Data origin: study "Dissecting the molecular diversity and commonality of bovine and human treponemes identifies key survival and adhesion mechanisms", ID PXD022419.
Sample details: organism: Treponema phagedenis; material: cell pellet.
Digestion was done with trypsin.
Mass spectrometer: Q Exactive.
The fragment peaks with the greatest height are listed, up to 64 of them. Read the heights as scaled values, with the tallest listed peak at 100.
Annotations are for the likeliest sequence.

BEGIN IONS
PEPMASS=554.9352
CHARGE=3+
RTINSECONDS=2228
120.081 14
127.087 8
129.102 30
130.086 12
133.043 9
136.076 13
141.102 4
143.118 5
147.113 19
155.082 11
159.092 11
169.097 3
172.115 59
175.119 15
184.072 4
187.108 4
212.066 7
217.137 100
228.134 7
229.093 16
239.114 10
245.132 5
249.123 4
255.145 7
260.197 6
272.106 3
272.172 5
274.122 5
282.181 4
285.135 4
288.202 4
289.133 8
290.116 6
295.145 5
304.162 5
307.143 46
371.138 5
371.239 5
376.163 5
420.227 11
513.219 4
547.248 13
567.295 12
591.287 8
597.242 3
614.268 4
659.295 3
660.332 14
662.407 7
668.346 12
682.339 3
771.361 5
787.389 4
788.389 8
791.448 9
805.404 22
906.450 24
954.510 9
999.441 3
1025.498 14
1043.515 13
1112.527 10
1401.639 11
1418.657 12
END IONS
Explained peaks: 147.113 is y1, 307.143 is y2, 420.227 is y3, 567.295 is y4, 668.346 is y5, 805.404 is y6, 906.450 is y7, 1043.515 is y8, 1418.657 is y11, 245.132 is b2, 129.102 is y1-H2O, 130.086 is y1-NH3, 289.133 is y2-H2O, 290.116 is y2-NH3, 787.389 is y6-H2O, 1025.498 is y8-H2O, 1401.639 is y11-NH3, 217.137 is a2, 228.134 is internal-IN, 229.093 is internal-NN, 239.114 is internal-HT, 249.123 is internal-TF, 274.122 is internal-LC(cam), 285.135 is internal-FH, 376.163 is internal-NNF, 513.219 is internal-NNFH, 120.081 is immonium F, 133.043 is immonium C(cam)
Leading candidate: MINNFHTHTFLC(cam)K (confidence 99%)
Modifications: carbamidomethylation on C12
Intensity explained: 60%
Cleavages seen: 9 of 12
From protein: Histidinol-phosphatase (FUT82_11690, A0A0B7GW58)
Residues: 1-13
Observed mass: 1661.784 Da
Stretches of unproven order: M1-I2, N3-F5